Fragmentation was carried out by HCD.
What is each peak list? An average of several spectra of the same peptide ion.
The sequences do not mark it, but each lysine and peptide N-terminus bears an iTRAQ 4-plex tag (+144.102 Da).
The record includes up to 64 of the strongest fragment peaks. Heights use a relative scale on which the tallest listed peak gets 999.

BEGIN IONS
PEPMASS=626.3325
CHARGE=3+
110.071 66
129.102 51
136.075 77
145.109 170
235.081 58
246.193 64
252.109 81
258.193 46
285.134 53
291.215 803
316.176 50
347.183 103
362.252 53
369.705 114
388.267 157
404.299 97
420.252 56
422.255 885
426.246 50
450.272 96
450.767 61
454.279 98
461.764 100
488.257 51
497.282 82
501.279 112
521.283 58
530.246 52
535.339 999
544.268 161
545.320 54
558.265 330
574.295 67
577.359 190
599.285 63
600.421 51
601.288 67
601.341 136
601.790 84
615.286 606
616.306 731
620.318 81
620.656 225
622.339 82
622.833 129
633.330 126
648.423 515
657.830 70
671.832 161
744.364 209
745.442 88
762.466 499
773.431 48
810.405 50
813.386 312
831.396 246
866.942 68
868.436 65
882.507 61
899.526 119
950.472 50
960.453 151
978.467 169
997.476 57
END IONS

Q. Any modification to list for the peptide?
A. No, none to report.

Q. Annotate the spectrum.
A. 291.215 (y1 +K) | 422.255 (y2 +M) | 535.339 (y3 +L) | 648.423 (y4 +I) | 762.466 (y5 +N) | 899.526 (y6 +H) | 810.405 (y12++) | 258.193 (b1 +I) | 501.279 (b3 +EN) | 616.306 (b4 +D) | 744.364 (b5 +Q) | 831.396 (b6 +S) | 978.467 (b7 +F) | 558.265 (b8++ +H) | 615.286 (b9++ +N) | 671.832 (b10++ +I) | 745.442 (y5-NH3) | 622.339 (y9-H2O++) | 622.833 (y9-NH3++) | 599.285 (b4-NH3) | 813.386 (b6-H2O) | 960.453 (b7-H2O) | 950.472 (a7) | 620.656 (p-NH3+++) | 252.109 (int. HN) | 285.134 (int. FH) | 110.071 (Imm-H) | 145.109 (cleaved tag)

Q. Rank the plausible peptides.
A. IENDQSFHNILMK
Certainty: 99%

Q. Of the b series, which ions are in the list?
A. b1, b3, b4, b5, b6, b7, b8, b9 and b10.

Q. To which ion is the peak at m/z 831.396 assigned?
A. It is b6 at m/z 831.396: the first 6 residues (IENDQS), charge 1+.